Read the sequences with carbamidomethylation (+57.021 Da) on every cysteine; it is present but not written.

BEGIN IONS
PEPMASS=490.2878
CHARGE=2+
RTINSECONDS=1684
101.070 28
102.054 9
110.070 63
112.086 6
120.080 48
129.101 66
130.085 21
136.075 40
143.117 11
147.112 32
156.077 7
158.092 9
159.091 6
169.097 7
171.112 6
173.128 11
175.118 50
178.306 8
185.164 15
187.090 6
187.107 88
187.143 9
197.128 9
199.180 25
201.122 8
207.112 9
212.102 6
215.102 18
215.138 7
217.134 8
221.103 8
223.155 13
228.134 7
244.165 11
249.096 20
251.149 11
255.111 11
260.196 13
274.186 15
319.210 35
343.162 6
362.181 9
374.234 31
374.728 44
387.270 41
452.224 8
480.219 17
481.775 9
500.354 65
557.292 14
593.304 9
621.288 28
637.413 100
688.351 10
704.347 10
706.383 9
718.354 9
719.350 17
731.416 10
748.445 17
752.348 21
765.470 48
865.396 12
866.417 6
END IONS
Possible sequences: {"DVQHIIVR": "50%", "DVQHLIVR": "50%"}
The sequence fits with Ile and with Leu.
Neutral mass: 978.561 Da
Matched peaks under the best match: Imm-Q = 101.070; Imm-H = 110.070; Imm-R-NH3 = 112.086; y1-NH3+ = 158.092; y1+ = 175.118; a2+ = 187.107; b2+ = 215.102; internal HI-CO = 223.155; internal VQ = 228.134; internal HI = 251.149; y2+ = 274.186; y5++ = 319.210; b3+ = 343.162; y6-NH3++ = 374.728; y3+ = 387.270; a4+ = 452.224; b4+ = 480.219; parent-NH3++ = 481.775; y4+ = 500.354; b5+ = 593.304; y5+ = 637.413; b6+ = 706.383; y6-NH3+ = 748.445; y6+ = 765.470

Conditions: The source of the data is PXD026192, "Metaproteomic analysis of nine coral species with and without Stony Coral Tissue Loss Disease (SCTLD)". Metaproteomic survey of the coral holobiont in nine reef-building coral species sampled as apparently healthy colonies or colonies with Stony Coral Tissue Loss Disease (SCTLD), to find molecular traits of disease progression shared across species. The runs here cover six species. Sample conditions: organism: Dichocoenia stokesii; material: coral nubbin (tissue with skeleton). The proteins were cleaved with trypsin. Data acquired on Orbitrap Fusion Lumos.